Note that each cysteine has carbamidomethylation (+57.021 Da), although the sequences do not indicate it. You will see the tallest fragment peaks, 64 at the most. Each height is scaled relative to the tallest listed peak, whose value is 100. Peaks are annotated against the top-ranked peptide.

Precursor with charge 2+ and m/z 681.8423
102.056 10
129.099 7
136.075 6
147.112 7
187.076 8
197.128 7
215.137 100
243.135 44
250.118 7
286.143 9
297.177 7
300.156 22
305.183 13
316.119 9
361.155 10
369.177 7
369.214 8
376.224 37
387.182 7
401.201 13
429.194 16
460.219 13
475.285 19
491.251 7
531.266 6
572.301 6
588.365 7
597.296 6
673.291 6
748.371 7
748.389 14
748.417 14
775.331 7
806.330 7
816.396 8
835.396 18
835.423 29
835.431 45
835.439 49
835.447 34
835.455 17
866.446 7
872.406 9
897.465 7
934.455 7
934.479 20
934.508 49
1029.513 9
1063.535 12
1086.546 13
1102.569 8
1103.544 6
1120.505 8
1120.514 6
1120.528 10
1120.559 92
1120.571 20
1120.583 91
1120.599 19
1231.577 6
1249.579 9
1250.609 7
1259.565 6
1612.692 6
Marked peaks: 102.056 (immonium E) | 147.112 (y1) | 215.137 (a2) | 243.135 (b2) | 300.156 (b3) | 305.183 (y3) | 361.155 (internal SCL) | 376.224 (y4) | 401.201 (a4) | 429.194 (b4) | 460.219 (internal VSCL) | 475.285 (y5) | 588.365 (y6) | 597.296 (b6-H2O) | 748.389 (y7) | 775.331 (b7) | 835.431 (y8) | 934.508 (y9) | 1063.535 (y10) | 1102.569 (y11-H2O) | 1103.544 (y11-NH3) | 1120.571 (y11) | 1231.577 (y12-H2O)
Likeliest peptide: LEGEVSCLVAGTK (prob. 99%)
Modifications: only the fixed ones | Elemental formula: C57H99N15O21S | Intensity explained: 44% | Cleavages seen: 10 of 12

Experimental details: The study covers Pan troglodytes and Pongo pygmaeus. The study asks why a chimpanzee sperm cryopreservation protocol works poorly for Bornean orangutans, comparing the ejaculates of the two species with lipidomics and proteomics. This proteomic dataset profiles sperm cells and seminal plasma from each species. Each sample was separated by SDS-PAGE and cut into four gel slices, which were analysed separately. The sample: material: sperm cells. Protease: trypsin. The measurements were made on Orbitrap Fusion.